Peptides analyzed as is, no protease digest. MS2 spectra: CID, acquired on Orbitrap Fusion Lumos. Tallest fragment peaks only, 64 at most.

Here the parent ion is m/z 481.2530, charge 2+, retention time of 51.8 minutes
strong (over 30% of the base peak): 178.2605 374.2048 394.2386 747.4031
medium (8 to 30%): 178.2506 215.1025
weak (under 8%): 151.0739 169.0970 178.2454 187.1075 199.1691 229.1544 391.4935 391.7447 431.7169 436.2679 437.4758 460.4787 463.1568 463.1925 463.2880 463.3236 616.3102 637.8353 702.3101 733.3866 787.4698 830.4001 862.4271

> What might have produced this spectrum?
VDPENFKL (high)

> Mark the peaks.
187.1075,a2
215.1025,b2
374.2048,y6^2
431.7169,y7^2
616.3102,int(PENFK)
702.3101,b6
747.4031,y6
830.4001,b7
862.4271,y7